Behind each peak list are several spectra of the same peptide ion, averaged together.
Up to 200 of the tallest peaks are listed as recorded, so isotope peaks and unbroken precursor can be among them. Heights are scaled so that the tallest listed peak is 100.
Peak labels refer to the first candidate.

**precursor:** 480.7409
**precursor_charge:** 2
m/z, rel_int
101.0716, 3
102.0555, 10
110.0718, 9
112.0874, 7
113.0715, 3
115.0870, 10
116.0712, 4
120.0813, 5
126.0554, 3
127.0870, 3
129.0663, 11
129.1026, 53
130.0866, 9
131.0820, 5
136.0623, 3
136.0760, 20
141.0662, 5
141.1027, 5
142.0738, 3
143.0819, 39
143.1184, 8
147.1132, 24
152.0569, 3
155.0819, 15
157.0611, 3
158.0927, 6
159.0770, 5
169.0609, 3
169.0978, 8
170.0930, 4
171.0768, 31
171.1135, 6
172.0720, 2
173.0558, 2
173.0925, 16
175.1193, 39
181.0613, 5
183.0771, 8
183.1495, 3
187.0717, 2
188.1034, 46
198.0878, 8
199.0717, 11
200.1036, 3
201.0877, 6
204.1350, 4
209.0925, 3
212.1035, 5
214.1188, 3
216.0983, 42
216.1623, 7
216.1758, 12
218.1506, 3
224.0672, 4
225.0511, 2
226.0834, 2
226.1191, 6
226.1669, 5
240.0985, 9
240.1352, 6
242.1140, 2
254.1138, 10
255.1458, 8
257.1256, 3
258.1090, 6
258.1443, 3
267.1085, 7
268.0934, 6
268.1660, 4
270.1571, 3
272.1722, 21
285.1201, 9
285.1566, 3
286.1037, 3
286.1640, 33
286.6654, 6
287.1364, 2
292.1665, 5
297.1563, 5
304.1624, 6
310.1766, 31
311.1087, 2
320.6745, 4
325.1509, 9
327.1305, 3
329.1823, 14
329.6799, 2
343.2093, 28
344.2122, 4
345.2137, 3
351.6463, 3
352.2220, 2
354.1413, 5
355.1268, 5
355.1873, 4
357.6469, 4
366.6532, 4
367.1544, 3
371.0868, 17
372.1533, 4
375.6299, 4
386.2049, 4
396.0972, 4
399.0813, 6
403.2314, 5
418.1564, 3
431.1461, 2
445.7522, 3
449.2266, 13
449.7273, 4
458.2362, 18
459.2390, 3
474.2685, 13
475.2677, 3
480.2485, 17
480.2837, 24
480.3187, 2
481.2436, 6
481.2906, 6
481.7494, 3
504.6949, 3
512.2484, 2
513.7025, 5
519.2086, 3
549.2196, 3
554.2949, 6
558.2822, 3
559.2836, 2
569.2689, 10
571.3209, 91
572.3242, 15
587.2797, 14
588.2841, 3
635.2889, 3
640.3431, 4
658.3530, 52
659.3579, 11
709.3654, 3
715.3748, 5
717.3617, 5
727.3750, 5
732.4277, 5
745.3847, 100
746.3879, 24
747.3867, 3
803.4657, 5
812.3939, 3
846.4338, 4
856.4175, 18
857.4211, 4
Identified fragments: 175.1193 = y1 +R | 304.1624 = y2 +E | 403.2314 = y3 +V | 474.2685 = y4 +A | 571.3209 = y5 +P | 286.1640 = y5++ | 658.3530 = y6 +S | 329.6799 = y6++ | 745.3847 = y7 +S | 846.4338 = y8 +T | 216.0983 = b2 +NT | 158.0927 = y1-NH3 | 287.1364 = y2-NH3 | 386.2049 = y3-NH3 | 554.2949 = y5-NH3 | 640.3431 = y6-H2O | 320.6745 = y6-H2O++ | 727.3750 = y7-H2O | 198.0878 = b2-H2O | 199.0717 = b2-NH3 | 285.1201 = b3-H2O | 286.1037 = b3-NH3 | 372.1533 = b4-H2O | 188.1034 = a2 | 141.1027 = internal PA-CO | 143.1184 = internal AV-CO | 169.0978 = internal PA | 171.1135 = internal AV | 268.1660 = internal PAV | 102.0555 = imm E | 112.0874 = imm R-NH3 | 286.6654 = y5++ M+1 | 475.2677 = y4 M+1 | 572.3242 = y5 M+1 | 659.3579 = y6 M+1 | 746.3879 = y7 M+1 | 747.3867 = y7 M+2
Peptide call: NTSSPAVER, 99%
Mods: none; Molecular formula: C38H65N13O16; Intensity explained: 42%

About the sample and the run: The sample analysed here came from Escherichia coli. The peptide ions were fragmented by HCD.